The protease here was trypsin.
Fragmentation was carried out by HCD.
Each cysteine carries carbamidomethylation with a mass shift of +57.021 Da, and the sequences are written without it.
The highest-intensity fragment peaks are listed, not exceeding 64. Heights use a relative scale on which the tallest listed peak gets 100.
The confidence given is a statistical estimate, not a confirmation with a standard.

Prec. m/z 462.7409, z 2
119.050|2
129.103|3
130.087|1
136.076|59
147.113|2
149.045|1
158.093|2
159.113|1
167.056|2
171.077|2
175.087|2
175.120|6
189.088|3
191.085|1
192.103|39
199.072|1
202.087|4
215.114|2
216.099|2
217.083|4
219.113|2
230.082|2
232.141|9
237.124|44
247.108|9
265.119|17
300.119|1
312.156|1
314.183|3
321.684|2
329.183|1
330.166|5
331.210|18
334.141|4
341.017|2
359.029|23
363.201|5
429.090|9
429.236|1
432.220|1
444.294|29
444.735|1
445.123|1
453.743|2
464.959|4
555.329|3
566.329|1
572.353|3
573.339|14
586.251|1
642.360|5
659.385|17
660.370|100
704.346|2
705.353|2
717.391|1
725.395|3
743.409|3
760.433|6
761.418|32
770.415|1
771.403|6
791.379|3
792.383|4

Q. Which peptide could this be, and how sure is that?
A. YTSQ[Deamidated]IVGR
Match probability: 0.99
Not ruled out: none close

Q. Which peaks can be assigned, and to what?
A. y1 = 175.120, y2 = 232.141, y3 = 331.210, y4 = 444.294, y5 = 573.339, y6 = 660.370, y7 = 761.418, b2 = 265.119, y1-NH3 = 158.093, y2-NH3 = 215.114, y3-NH3 = 314.183, y6-H2O = 642.360, y6-H2O²⁺ = 321.684, y7-H2O = 743.409, b2-H2O = 247.108, b3-H2O = 334.141, a2 = 237.124, precursor-H2O²⁺ = 453.743, internal-TS-H2O = 171.077, internal-TS = 189.088, internal-SQ[Deamidated]-H2O = 199.072, internal-SQ[Deamidated] = 217.083, internal-SQ[Deamidated]I-H2O = 312.156, internal-SQ[Deamidated]I = 330.166, internal-SQ[Deamidated]IV = 429.236, Imm-Y = 136.076

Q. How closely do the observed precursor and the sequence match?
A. The calculated m/z comes out at 462.7429, for an error of -4.3 ppm.